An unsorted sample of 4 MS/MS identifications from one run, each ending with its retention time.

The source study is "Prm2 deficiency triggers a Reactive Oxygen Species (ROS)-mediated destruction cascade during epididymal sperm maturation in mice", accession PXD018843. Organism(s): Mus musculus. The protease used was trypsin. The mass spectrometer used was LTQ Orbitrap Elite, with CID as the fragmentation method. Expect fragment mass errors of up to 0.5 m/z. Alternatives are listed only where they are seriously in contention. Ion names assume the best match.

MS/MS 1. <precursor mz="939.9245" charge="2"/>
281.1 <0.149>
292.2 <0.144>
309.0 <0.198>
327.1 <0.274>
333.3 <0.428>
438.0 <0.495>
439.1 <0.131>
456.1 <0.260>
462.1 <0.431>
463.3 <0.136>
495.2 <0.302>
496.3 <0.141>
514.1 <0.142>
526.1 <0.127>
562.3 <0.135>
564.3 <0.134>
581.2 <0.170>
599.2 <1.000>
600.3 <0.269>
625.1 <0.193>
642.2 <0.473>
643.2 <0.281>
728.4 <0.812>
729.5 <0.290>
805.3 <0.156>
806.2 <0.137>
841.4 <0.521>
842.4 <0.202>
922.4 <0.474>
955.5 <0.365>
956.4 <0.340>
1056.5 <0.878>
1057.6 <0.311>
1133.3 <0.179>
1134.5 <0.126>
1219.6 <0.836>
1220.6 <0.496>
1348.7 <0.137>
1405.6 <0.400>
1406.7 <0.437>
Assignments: y3 at 333.3, y4 at 462.1, y5 at 599.2, y6 at 728.4, y7 at 841.4, y8 at 955.5, y9 at 1056.5, y10 at 1219.6, y11 at 1348.7, y12 at 1405.6, b3-H2O at 327.1, b4-H2O at 456.1, b5-NH3 at 514.1, b6-H2O at 642.2, b7-H2O at 805.3, y4 isotope at 463.3, y5 isotope at 600.3, y6 isotope at 729.5, y7 isotope at 842.4, y9 isotope at 1057.6, y10 isotope at 1220.6, y12 isotope at 1406.7
Best match: ENTEGEYTNLEHESVK (0.99)
Elution time: 28.7 minutes

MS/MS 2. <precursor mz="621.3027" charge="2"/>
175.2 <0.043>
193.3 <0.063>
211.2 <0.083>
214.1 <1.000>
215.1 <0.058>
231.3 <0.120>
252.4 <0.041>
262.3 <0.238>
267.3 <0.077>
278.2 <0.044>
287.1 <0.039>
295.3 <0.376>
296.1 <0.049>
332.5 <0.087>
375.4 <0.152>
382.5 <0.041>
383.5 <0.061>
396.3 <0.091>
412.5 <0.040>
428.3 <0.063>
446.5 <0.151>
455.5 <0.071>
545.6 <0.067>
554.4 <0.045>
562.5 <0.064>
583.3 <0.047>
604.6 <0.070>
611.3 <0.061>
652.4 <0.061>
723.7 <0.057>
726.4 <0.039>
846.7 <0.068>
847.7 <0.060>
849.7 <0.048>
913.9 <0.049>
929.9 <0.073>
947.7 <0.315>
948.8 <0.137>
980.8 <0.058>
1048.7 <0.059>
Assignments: y1 at 175.2, y2 at 262.3, y3 at 375.4, y4 at 446.5, y5 at 545.6, y7 at 846.7, y8 at 947.7, b2 at 295.3, b3 at 396.3, b8 at 980.8, a2 at 267.3, a4 at 554.4, y8 isotope at 948.8
Best match: FM[Oxidation]TWDVALSR (0.99)
Elution time: 46.3 minutes

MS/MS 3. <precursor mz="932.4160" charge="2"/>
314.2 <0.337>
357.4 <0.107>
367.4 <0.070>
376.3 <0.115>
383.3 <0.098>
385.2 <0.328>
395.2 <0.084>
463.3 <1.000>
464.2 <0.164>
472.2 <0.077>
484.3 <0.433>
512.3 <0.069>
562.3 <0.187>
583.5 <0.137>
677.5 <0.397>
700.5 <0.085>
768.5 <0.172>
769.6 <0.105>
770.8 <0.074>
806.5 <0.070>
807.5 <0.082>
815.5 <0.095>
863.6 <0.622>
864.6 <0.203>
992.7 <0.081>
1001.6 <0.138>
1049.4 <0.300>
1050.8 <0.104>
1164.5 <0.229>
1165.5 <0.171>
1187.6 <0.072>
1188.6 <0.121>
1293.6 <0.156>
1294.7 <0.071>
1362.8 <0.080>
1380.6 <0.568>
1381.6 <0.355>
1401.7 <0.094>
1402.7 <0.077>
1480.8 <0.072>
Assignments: y3 at 376.3, y4 at 463.3, y5 at 562.3, y6 at 677.5, y7 at 806.5, y8 at 863.6, y9 at 992.7, y10 at 1049.4, y11 at 1164.5, y12 at 1293.6, y13 at 1380.6, b3 at 314.2, b4 at 385.2, b5 at 484.3, b7 at 700.5, b8 at 815.5, b10 at 1001.6, b12 at 1187.6, b14 at 1401.7, y13-H2O at 1362.8, b4-H2O at 367.4, a4 at 357.4, y4 isotope at 464.2, y8 isotope at 864.6, y11 isotope at 1165.5, y12 isotope at 1294.7, y13 isotope at 1381.6, b14 isotope at 1402.7
Best match: AELAVSEDGEGEDVSNSR (0.99)
Elution time: 28.6 minutes

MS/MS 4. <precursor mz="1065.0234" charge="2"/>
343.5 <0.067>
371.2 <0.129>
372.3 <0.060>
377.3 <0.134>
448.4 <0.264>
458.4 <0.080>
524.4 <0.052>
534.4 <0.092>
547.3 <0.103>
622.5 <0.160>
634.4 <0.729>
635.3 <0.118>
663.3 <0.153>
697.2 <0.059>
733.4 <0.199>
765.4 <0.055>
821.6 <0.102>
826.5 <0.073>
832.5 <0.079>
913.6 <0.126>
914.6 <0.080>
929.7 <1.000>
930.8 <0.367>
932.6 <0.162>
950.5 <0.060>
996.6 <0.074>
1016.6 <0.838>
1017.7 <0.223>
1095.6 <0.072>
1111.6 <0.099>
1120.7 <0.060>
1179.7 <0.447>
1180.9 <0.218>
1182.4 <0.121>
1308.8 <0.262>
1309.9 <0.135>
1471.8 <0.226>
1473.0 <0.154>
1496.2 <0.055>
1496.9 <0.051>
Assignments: y3 at 377.3, y4 at 448.4, y5 at 547.3, y6 at 634.4, y7 at 733.4, y8 at 832.5, y9 at 929.7, y10 at 1016.6, y11 at 1179.7, y12 at 1308.8, y13 at 1471.8, b8 at 821.6, b9 at 950.5, b10-H2O at 1095.6, b11-H2O at 1182.4, y6 isotope at 635.3, y9 isotope at 930.8, y10 isotope at 1017.7, y12 isotope at 1309.9
Best match: VTSPSGEYEYSPVVSVATTR (0.99)
Elution time: 42.9 minutes